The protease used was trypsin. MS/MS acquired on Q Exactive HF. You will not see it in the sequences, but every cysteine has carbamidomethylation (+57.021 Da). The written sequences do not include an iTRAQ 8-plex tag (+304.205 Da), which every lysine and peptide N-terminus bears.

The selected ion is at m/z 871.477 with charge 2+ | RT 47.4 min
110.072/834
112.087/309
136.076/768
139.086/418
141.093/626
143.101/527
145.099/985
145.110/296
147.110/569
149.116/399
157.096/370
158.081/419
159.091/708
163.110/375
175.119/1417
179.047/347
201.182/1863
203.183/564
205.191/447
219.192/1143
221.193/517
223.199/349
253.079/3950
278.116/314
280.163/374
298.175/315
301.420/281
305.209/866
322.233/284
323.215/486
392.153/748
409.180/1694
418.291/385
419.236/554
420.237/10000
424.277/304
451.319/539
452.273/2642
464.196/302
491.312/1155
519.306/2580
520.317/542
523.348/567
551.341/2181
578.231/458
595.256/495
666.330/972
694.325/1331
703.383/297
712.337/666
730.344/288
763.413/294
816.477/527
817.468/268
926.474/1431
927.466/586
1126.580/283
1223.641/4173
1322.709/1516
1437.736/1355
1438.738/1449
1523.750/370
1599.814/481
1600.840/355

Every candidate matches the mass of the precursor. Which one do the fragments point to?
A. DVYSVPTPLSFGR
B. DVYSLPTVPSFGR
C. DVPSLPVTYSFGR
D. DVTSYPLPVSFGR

DVPSLPVTYSFGR, candidate C. Count of matched b and y ions: 5 for A, 6 for B, 10 for C and 5 for D.

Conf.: 99%
Labelled peaks: imm R-17 112.087; imm Y 136.076; y1 175.119; internal-PSL-18 280.163; internal-PSL 298.175; b1 420.237; a2 491.312; b2 519.306; b4 703.383; y6-18 712.337; y6 730.344; b5 816.477; y8 926.474; y10 1126.580; y11 1223.641; y12 1322.709